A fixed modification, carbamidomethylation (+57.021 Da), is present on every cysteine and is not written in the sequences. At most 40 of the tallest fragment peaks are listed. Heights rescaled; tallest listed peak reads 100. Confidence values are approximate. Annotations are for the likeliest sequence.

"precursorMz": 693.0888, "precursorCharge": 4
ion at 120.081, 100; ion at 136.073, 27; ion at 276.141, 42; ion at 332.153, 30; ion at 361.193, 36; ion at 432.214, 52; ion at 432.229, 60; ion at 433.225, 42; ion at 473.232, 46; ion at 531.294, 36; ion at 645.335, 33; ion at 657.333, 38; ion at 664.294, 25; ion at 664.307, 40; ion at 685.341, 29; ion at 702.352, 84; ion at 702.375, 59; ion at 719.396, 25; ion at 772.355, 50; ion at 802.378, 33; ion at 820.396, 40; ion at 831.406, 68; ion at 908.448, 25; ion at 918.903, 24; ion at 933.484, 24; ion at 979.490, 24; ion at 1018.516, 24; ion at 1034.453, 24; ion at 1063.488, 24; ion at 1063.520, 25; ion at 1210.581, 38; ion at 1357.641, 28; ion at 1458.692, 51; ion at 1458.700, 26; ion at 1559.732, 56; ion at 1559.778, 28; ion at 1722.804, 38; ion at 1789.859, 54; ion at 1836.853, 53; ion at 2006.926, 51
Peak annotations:
719.396,y6
1063.488,y9
1357.641,y11
1458.692,y12
1722.804,y14
1836.853,y15
2006.926,y17
664.307,b6
820.396,b8
933.484,b9
1210.581,b11
1559.732,b14
702.375,y6-NH3
802.378,b8-H2O
120.081,immonium F
136.073,immonium Y
ID: FQPYAGVGINYTTFFDNDLTSDRK - high, 90%
Mods: none
Chemical formula: C126H181N31O40
Calculated mass: 2768.3082 Da
Precursor error: +6.5 ppm
Backbone bonds with an ion: 11 of 23
Neutral mass: 2768.326 Da
Order not fixed by the main ion series: F1-G6, D16-D18, L19-K24

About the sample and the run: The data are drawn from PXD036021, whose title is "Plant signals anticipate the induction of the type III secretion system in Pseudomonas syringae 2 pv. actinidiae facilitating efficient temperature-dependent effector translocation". The sample derives from Pseudomonas syringae. Culture supernatants concentrated (3 kDa), acetone precipitated, solubilized in urea/thiourea/CHAPS, trypsin digested; micro-LC C18, TripleTOF 5600+, DDA and DIA (SWATH) label-free. The sample was digested using trypsin. Measurements were performed with TripleTOF 5600 as the instrument.